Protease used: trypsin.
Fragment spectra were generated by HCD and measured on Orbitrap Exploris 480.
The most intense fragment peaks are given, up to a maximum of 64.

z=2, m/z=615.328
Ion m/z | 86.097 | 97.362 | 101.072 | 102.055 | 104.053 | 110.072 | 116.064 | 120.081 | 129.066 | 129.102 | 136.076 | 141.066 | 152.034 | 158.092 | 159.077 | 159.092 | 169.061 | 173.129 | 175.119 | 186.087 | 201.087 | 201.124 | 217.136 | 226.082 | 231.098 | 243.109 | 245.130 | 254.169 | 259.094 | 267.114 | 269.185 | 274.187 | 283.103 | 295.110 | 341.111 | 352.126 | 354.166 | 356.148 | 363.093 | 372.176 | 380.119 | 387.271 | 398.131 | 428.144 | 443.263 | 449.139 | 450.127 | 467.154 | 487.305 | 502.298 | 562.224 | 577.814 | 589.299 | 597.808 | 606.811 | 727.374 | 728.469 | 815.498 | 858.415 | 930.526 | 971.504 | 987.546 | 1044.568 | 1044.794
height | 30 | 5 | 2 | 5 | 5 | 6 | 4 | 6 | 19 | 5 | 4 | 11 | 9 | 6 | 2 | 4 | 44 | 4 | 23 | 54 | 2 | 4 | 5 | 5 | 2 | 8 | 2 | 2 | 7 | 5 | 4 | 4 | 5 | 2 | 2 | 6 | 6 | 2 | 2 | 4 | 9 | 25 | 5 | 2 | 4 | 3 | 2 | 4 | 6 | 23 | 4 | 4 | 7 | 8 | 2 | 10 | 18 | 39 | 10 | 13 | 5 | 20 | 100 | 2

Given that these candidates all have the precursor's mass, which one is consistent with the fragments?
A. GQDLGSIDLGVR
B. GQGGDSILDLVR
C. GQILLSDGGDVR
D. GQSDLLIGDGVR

(B)
Count of matched b and y ions: 4 for A, 11 for B, 4 for C and 4 for D.

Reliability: near certain
Annotated peaks: 86.097: imm. L/I, 101.072: imm. Q, 158.092: a2, 169.061: b2-NH3, 173.129: int SI-CO, 175.119: y1, 186.087: b2, 201.124: int SI, 226.082: b3-NH3, 243.109: b3, 274.187: y2, 283.103: b4-NH3, 387.271: y3, 398.131: b5-NH3, 502.298: y4, 577.814: y11-H2O++, 606.811: prec-NH3++, 728.469: y6, 815.498: y7, 930.526: y8, 987.546: y9, 1044.568: y10
Probably co-isolated: EELMIFYER (2+), giving 259.094: b2, 372.176: b3, 727.374: y5, 858.415: y6, 971.504: y7